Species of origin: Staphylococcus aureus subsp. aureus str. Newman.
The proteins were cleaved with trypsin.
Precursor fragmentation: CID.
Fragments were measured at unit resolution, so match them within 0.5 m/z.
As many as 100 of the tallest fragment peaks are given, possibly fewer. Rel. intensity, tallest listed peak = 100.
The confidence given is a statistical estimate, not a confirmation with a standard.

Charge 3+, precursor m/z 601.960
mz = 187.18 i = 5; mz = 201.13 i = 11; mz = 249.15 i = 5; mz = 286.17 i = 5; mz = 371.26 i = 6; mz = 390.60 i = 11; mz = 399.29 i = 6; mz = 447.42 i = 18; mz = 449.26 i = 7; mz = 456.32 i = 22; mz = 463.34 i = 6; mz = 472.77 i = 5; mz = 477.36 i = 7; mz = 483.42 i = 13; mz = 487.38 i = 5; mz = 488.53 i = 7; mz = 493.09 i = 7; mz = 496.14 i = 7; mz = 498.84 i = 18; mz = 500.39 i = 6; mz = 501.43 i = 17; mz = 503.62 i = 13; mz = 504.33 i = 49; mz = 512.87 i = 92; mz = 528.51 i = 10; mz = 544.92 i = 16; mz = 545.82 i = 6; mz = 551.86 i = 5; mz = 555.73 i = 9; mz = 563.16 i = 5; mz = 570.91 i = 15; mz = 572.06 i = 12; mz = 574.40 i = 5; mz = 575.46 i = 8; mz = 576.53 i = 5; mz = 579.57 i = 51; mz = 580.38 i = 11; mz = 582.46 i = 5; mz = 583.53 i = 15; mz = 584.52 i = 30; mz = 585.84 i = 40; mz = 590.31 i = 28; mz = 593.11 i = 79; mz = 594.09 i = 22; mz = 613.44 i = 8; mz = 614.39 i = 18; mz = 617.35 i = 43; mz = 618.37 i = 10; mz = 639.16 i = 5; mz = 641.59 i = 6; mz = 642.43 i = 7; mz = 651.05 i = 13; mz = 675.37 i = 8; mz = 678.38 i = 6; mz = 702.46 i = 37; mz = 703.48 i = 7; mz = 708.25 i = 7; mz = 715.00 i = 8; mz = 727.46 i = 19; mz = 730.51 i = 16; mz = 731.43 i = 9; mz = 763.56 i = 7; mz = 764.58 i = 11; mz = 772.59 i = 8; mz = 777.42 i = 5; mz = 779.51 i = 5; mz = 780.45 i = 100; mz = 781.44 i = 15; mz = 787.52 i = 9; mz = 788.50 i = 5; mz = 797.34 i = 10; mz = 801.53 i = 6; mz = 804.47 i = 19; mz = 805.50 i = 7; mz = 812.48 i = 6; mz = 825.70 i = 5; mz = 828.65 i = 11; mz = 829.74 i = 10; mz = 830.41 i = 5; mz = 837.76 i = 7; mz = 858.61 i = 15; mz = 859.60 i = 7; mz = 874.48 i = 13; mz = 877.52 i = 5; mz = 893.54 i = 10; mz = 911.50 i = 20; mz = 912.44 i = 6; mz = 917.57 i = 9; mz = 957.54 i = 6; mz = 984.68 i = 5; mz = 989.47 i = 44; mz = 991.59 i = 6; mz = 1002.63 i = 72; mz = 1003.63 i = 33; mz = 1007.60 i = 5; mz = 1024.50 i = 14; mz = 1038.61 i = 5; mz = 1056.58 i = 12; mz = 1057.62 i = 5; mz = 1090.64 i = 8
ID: VNHFDPSNIYINENK
ID confidence: high
Lower-ranked matches: none
PTMs: none
Formula: C80H118N22O26
Calculated mass: 1802.8588 Da
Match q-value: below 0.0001
Source protein: L-threonine dehydratase biosynthetic IlvA (ilvA, Q99SJ1)
Observed mass: 1802.858 Da
Annotated peaks: b7++ 399.29 | y7++ or b8-H2O++ 447.42 | b8++ 456.32 | y4 504.33 | b9++ 512.87 | b5 613.44 | y5 617.35 | y5 isotope 618.37 | b11++ 651.05 | y12++ 727.46 | b13++ 772.59 | y6 780.45 | y6 isotope 781.44 | b7 797.34 | y7 893.54 | b8 911.50 | b8 isotope 912.44 | y8 1007.60 | b9 1024.50